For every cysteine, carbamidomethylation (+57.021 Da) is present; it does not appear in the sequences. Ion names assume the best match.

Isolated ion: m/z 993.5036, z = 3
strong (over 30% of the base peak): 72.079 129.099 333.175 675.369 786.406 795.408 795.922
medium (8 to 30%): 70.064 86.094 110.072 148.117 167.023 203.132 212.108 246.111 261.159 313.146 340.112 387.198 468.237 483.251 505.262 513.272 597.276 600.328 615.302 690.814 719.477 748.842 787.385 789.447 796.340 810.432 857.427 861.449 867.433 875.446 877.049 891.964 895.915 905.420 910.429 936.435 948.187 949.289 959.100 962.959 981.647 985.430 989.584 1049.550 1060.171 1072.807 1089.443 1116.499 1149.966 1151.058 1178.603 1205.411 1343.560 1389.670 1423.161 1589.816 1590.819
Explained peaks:
* 70.064 = imm(P)
* 72.079 = imm(V)
* 86.094 = imm(L/I)
* 261.159 = internal-LF
* 333.175 = y3
* 468.237 = b5-H2O
* 505.262 = y5
* 597.276 = b6-H2O
* 600.328 = y6-H2O
* 615.302 = b6
* 675.369 = y7
* 786.406 = y15-H2O 2+
* 795.408 = y15 2+
* 857.427 = b8-H2O
* 875.446 = b8
* 891.964 = b16-H2O 2+
* 1049.550 = y10
* 1178.603 = y11
* 1389.670 = b12
* 1589.816 = y15
* 1590.819 = y15 iso1
Peptide: GDITVELFEDK[Carbamyl]VPNTVENFIGLATGEK (0.40); or something else (0.60)
Precursor neutral mass: 2977.489 Da

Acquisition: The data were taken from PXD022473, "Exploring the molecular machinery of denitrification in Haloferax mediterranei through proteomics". The sample comes from Haloferax mediterranei ATCC 33500. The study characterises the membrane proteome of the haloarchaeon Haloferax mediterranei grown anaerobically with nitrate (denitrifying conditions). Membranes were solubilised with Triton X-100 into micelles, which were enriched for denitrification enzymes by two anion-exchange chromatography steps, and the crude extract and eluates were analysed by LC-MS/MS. The sample: strain: R-4 (ATCC 33500); material: membrane fraction (detergent micelles); genotype: wild type; treatment: anaerobic with 50 mM nitrate (denitrifying); time: 6 days anaerobic incubation; medium: 20% salt water with 0.5% yeast extract; extract: Triton X-100 solubilised membrane proteins; method: reversed-phase peptide LC, positive ESI QTOF, Auto MS/MS. The peptides come from proteins digested with trypsin. Frag. method: CID.